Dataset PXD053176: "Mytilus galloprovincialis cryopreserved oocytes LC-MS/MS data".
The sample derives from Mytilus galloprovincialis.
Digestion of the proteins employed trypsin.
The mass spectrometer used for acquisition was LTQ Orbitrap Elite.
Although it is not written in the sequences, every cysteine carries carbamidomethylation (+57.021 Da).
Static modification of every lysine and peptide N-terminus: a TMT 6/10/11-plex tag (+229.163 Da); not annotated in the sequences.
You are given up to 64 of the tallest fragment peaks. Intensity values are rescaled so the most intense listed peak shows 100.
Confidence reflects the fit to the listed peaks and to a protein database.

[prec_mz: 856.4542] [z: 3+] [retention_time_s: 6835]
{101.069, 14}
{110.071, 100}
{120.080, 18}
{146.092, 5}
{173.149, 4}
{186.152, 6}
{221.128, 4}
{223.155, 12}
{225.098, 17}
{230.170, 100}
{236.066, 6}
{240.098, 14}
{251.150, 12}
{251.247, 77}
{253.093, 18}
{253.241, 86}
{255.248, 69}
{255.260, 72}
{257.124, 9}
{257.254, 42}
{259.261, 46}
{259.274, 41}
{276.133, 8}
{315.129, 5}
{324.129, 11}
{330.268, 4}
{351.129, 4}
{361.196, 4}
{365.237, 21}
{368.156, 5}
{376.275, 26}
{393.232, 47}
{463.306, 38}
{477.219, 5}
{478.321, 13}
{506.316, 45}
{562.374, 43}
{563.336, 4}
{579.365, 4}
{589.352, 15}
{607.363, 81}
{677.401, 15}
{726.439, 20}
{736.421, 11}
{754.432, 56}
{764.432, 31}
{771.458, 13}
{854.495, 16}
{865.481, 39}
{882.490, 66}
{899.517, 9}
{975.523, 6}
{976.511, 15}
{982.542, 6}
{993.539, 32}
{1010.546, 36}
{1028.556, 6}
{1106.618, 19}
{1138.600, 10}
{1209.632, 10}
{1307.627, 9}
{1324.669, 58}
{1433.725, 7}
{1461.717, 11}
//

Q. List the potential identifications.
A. YITFQQQADHLQTSDVSK
Certainty: 0.99
Other possibilities: none close

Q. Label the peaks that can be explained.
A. 101.069 [imm. Q], 110.071 [imm. H], 120.080 [imm. F], 223.155 [internal HL-28], 225.098 [internal DH-28], 230.170 [tag ion], 251.150 [internal HL], 253.093 [internal DH], 257.124 [internal QQ], 276.133 [internal FQ], 315.129 [internal QAD], 324.129 [internal ADH], 365.237 [a1], 376.275 [y1], 393.232 [b1], 463.306 [y2], 478.321 [a2], 506.316 [b2], 562.374 [y3], 579.365 [a3], 589.352 [b3-18], 607.363 [b3], 677.401 [y4], 726.439 [a4], 736.421 [b4-18], 754.432 [b4], 764.432 [y5], 854.495 [a5], 865.481 [y6], 882.490 [b5], 975.523 [y7-18], 976.511 [y7-17], 993.539 [y7], 1010.546 [b6], 1106.618 [y8], 1138.600 [b7], 1209.632 [b8], 1324.669 [b9], 1433.725 [a10], 1461.717 [b10]